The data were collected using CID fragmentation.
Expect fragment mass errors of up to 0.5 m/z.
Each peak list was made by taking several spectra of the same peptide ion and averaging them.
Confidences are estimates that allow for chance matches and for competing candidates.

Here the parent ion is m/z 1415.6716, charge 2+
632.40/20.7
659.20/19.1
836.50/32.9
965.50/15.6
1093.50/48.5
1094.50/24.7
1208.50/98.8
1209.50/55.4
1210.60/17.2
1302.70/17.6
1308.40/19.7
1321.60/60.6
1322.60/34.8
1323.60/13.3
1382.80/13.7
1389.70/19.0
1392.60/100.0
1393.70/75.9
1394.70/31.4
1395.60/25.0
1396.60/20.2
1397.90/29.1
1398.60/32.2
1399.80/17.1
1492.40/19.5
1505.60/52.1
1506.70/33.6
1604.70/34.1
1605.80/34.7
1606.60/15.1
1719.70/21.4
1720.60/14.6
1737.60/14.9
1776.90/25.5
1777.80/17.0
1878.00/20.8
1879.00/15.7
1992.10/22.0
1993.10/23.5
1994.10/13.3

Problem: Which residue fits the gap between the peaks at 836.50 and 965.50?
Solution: A residue mass of 129.04, that of glutamate (E), matches the observed gap of 129.00.

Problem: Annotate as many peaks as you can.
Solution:
y4 632.40
y6 +GF 836.50
y7 +E 965.50
y8 +Q 1093.50
y9 +D 1208.50
y10 +L 1321.60
y11 +A 1392.60
y12 +L 1505.60
y13 +V 1604.70
y14 +D 1719.70
y15 +G 1776.90
y16 +T 1878.00
y17 +N 1992.10
b16 1737.60
b6-NH3 659.20
y9 M+1 1209.50
y10 M+1 1322.60
y11 M+1 1393.70
y12 M+1 1506.70
y13 M+1 1605.80
y14 M+1 1720.60
y15 M+1 1777.80
y16 M+1 1879.00
y17 M+1 1993.10

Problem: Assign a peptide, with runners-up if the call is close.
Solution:
  QVGDLYYNTGDVLALDQEGFFYFR (confidence 0.99)